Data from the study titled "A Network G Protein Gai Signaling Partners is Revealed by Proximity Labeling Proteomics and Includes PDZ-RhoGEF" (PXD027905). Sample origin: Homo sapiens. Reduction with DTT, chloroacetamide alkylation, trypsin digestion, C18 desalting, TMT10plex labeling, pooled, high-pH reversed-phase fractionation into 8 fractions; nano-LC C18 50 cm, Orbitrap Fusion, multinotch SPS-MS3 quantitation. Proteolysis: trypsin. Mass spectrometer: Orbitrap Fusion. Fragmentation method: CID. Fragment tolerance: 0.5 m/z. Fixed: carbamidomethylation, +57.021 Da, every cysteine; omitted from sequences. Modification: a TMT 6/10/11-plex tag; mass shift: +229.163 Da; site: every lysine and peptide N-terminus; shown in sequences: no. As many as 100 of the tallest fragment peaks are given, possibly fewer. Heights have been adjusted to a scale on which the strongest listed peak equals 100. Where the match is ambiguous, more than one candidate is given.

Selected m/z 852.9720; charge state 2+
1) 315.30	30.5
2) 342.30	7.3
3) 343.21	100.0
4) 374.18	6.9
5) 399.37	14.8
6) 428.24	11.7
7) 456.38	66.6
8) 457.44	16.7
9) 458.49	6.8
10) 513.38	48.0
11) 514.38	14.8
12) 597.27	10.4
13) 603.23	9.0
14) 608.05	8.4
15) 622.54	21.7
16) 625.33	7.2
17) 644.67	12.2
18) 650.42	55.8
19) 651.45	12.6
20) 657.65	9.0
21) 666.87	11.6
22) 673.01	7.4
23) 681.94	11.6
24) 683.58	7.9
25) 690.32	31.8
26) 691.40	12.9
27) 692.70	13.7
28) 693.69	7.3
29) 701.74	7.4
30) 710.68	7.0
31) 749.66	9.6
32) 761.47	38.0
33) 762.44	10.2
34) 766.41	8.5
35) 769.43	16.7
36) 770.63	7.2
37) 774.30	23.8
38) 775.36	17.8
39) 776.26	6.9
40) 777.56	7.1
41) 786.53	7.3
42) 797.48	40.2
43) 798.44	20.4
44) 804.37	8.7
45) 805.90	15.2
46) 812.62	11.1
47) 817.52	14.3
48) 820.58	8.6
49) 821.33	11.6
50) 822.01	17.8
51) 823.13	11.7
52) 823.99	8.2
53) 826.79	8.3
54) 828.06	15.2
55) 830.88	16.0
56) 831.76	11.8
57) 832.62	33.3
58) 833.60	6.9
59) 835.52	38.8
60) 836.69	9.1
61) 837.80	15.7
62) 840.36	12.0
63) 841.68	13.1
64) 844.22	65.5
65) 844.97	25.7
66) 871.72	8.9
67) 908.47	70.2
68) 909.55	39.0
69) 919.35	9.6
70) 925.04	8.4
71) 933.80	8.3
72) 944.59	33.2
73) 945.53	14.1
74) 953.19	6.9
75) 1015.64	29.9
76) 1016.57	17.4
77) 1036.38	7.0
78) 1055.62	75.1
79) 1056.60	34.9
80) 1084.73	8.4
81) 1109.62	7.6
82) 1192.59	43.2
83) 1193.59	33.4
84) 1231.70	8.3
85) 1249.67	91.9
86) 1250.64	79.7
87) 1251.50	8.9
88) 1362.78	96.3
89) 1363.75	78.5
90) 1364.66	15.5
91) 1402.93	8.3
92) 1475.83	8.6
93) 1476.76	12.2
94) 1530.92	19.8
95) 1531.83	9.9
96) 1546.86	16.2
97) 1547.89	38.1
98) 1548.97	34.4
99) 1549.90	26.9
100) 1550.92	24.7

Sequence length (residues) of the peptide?
13 residues.

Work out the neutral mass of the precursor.
1703.929 Da [(m/z − 1.00728) × 2].

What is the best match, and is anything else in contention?
IIGHFFASQTAQR, 0.99

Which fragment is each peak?
y3 374.18; y5 603.23; y6 690.32; y7 761.47; y8 908.47; y9 1055.62; y10 1192.59; y11 1249.67; y11^2+ 625.33; y12 1362.78; y12^2+ 681.94; b1 343.21; b2 456.38; b3 513.38; b4 650.42; b5 797.48; b6 944.59; b7 1015.64; b11 1402.93; b12 1530.92; y12-18^2+ 673.01; b8-18 1084.73; a1 315.30; a4 622.54; a5 769.43; parent-18^2+ 844.22; b2 isotope 457.44; b3 isotope 514.38; b4 isotope 651.45; y6 isotope 691.40; y7 isotope 762.44; b5 isotope 798.44; y8 isotope 909.55; b6 isotope 945.53; b7 isotope 1016.57; y9 isotope 1056.60; y10 isotope 1193.59; y11 isotope 1250.64; y12 isotope 1363.75; b12 isotope 1531.83

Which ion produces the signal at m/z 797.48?
The ion b5 accounts for m/z 797.48: the first 5 residues (IIGHF), charge 1+.